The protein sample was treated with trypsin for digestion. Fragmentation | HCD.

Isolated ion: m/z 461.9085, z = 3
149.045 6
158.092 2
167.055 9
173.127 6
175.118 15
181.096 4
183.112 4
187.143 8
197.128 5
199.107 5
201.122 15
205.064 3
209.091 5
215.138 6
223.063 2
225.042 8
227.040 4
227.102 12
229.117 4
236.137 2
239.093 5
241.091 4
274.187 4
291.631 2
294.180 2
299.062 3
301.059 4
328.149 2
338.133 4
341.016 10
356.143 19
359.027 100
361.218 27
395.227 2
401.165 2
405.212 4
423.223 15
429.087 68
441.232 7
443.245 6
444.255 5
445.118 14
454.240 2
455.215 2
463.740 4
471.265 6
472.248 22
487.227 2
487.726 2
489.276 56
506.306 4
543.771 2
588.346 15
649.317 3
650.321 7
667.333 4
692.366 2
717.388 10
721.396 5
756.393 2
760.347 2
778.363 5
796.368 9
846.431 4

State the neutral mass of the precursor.
Take the m/z, subtract 1.00728, multiply what remains by 3, and you get 1382.704 Da.

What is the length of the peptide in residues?
Its length is 12 residues.

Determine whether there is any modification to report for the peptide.
No, none.

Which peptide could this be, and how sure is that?
EPLTPEEVQSVR, 0.99

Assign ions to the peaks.
y(1) +R 175.118
y(2) +V 274.187
y(3) +S 361.218
y(4) +Q 489.276
y(5) +V 588.346
y(6) +E 717.388
y(7) +E 846.431
y(8)²⁺ +P 472.248
b(2) +EP 227.102
b(4) +LT 441.232
b(6) +PE 667.333
b(7) +E 796.368
y(1)-NH3 158.092
y(4)-H2O 471.265
y(4)-H2O²⁺ 236.137
b(2)-H2O 209.091
b(4)-H2O 423.223
b(6)-H2O 649.317
b(7)-H2O 778.363
a(2) 199.107
TPE internal 328.149
PEE-H2O internal 338.133
PEE internal 356.143
PEEV internal 455.215

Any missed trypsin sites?
Missed cleavages: none.